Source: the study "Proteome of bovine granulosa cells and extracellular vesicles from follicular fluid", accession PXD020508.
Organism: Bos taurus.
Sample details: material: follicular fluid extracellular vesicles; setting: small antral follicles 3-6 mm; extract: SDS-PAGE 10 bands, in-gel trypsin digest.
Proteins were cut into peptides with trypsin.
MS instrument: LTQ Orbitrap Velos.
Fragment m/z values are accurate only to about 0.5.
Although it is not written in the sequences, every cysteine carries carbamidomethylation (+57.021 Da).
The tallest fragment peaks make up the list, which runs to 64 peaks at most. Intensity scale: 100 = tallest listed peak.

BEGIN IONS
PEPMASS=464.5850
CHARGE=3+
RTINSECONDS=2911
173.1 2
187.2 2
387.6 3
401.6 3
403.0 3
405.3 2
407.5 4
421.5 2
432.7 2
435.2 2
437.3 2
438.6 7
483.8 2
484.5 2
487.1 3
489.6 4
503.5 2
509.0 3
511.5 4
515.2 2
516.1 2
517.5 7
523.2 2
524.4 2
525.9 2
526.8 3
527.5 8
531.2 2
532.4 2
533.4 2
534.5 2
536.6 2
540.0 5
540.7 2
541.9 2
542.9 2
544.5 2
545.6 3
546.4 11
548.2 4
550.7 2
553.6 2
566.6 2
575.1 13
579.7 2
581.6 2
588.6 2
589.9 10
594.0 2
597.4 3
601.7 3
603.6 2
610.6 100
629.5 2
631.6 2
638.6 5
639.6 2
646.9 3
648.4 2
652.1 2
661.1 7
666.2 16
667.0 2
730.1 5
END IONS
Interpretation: ATADQTRNFLVR
Estimated probability: 99%
Competing matches: none
Modified residues: none | Formula: C59H98N20O19 | Monoisotopic mass: 1390.7317 Da | Precursor error: +1.0 ppm | Cleavages seen: 4 of 11
Peak identities:
y10++	610.6
y9++	575.1
b5	487.1
b2	173.1
y5	648.4